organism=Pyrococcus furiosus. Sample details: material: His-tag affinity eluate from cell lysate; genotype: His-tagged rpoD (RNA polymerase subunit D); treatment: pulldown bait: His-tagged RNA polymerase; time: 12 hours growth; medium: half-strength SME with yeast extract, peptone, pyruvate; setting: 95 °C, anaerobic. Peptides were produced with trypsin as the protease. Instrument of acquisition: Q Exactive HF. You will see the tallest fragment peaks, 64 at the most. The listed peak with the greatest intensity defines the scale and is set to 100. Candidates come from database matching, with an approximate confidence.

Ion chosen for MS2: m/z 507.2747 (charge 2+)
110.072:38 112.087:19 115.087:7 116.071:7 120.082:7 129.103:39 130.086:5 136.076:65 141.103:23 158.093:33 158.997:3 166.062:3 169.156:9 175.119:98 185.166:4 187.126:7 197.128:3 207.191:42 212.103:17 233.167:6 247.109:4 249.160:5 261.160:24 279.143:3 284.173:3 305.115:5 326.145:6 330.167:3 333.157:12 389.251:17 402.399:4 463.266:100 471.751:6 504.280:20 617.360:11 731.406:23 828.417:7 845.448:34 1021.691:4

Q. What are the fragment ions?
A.
y1 175.119
y3 389.251
y4 504.280
y5 617.360
y6 731.406
y7 845.448
y8(2+) 471.751
y1-NH3 158.093
y7-NH3 828.417
a2 141.103
internal PNN 326.145
internal LDT 330.167
immonium R-NH3 112.087

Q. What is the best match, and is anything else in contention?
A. APNNLDTIR
Reliability: 99%

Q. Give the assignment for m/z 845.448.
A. The ion observed at m/z 845.448 is y7. It represents the last 7 residues (NNLDTIR), charge 1+.

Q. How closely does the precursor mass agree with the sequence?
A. Computed m/z 507.2724, giving +4.6 ppm error.

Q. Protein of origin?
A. Transcription termination factor FttA (fttA, Q8U124), residues 641 to 649.